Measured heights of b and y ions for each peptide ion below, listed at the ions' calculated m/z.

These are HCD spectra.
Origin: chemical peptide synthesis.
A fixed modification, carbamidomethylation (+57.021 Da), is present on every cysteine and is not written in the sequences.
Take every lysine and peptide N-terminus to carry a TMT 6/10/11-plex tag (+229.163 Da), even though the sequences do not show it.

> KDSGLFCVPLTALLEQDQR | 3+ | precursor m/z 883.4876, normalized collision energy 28
| 683.384 | 999 | <b8++>;
| 1283.695 | 420 | <y11>;
| 633.849 | 370 | <b7++>;
| 642.351 | 190 | <y11++>;
| 303.178 | 120 | <y2>;
| 788.452 | 110 | <b10++>;
| 1365.760 | 100 | <b8>;
| 874.495 | 90 | <b12++>;
| 553.834 | 80 | <b6++>;
| 675.306 | 80 | <y5>;
| 931.036 | 80 | <b13++>;
| 1073.559 | 80 | <y9>;
| 1173.643 | 80 | <b17++>;
| 351.731 | 70 | <b2++>;
| 972.511 | 70 | <y8>;
| 480.300 | 60 | <b5++>;
| 838.976 | 60 | <b11++>;
| 901.474 | 60 | <y7>;
| 731.910 | 40 | <b9++>;
| 546.263 | 30 | <y4>;
| 987.579 | 30 | <b14++>;
| 175.119 | 20 | <y1>;
| 418.204 | 20 | <y3>;
| 691.886 | 20 | <y12++>;
| 959.593 | 20 | <b5>;
| 1052.100 | 20 | <b15++>;
| 1106.661 | 20 | <b6>;
| 1186.643 | 20 | <y10>;
| 1266.692 | 20 | <b7>

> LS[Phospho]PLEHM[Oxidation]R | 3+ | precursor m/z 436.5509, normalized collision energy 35
| 588.256 | 999 | <y4>;
| 459.213 | 929 | <y3>;
| 175.119 | 819 | <y1>;
| 510.253 | 669 | <b2>;
| 343.254 | 539 | <b1>;
| 230.110 | 480 | <y3++>;
| 322.154 | 380 | <y2>;
| 399.700 | 360 | <y6++>;
| 720.389 | 200 | <b4>;
| 701.340 | 170 | <y5>;
| 294.632 | 100 | <y4++>;
| 849.432 | 80 | <b5>;
| 351.174 | 50 | <y5++>;
| 607.305 | 40 | <b3>

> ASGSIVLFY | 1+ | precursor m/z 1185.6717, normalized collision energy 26
| 857.529 | 999 | <b7>;
| 744.445 | 849 | <b6>;
| 1004.598 | 669 | <b8>;
| 645.377 | 420 | <b5>;
| 532.293 | 120 | <b4>;
| 301.207 | 50 | <b1>;
| 388.239 | 40 | <b2>;
| 445.261 | 30 | <b3>;
| 329.150 | 10 | <y2>

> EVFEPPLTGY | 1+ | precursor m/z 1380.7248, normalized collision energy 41
| 359.213 | 999 | <b1>;
| 458.281 | 609 | <b2>;
| 605.350 | 280 | <b3>;
| 734.392 | 90 | <b4>;
| 647.340 | 70 | <y6>;
| 182.081 | 50 | <y1>;
| 550.287 | 50 | <y5>;
| 340.150 | 40 | <y3>;
| 239.103 | 30 | <y2>;
| 831.445 | 30 | <b5>